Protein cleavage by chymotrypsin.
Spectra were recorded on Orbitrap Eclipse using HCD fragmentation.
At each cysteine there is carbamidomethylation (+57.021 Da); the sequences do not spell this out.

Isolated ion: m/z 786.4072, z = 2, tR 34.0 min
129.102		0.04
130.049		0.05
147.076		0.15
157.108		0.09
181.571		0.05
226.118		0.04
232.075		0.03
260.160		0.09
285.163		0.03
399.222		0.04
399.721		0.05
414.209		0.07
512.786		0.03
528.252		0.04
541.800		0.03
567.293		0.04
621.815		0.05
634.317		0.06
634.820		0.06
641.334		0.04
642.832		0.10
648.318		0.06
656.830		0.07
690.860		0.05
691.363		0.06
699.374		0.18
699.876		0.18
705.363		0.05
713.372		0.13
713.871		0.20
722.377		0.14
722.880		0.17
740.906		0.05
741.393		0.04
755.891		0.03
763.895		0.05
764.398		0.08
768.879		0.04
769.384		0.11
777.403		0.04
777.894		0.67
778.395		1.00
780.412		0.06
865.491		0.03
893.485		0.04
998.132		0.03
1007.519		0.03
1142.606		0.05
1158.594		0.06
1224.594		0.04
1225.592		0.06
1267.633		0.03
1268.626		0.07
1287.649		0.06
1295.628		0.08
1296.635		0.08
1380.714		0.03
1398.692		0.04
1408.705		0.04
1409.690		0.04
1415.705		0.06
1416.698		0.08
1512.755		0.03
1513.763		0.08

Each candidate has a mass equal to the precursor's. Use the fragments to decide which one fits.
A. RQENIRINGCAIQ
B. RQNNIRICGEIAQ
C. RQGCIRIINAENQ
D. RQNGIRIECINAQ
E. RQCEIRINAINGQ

Final answer: A, RQENIRINGCAIQ. Tally of matched b and y ions: 13 for A, 5 for B, 5 for C, 5 for D and 5 for E.

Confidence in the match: high
Ions assigned: y1-NH3+ 130.049; y1+ 147.076; y2+ 260.160; b2+ 285.163; b6++ 399.222; b3+ 414.209; b8++ 512.786; b4+ 528.252; b5+ 641.334; b11-NH3++ 648.318; b11++ 656.830; b12++ 713.372; b12++ isotope 713.871; p-H2O++ 777.403; p-NH3++ 777.894; p-NH3++ isotope 778.395; b6-NH3+ 780.412; b7-NH3+ 893.485; y10+ 1158.594; b10-NH3+ 1224.594; y11+ 1287.649; b11-NH3+ 1295.628; b11-NH3+ isotope 1296.635; b12-NH3+ 1408.705; y12+ 1415.705; y12+ isotope 1416.698